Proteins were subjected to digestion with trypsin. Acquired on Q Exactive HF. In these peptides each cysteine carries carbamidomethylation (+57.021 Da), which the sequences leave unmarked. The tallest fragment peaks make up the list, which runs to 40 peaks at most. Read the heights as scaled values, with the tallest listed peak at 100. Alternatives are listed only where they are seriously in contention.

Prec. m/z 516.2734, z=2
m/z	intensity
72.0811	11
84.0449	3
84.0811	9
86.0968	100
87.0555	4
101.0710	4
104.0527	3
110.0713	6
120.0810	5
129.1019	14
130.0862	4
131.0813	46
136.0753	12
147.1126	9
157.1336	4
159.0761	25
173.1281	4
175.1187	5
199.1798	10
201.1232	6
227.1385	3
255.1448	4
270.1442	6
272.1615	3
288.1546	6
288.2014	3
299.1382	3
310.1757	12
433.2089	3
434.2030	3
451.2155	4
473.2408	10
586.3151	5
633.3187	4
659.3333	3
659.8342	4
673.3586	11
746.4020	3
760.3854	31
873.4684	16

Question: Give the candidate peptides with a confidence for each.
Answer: SALSSLYYK - 99%

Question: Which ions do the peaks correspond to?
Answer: imm K-NH3 = 84.08, imm L/I = 86.10, y1-H2O = 129.10, y1-NH3 = 130.09, a2 = 131.08, imm Y = 136.08, y1 = 147.11, b2 = 159.08, internal LS-CO = 173.13, internal LS = 201.12, internal LSS-H2O = 270.14, b3 = 272.16, internal LSS = 288.15, y2 = 310.18, internal SSLY = 451.22, y3 = 473.24, y4 = 586.32, y5 = 673.36, y6 = 760.39, y7 = 873.47

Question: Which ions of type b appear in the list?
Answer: b2 and b3.

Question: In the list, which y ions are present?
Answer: y1, y2, y3, y4, y5, y6 and y7.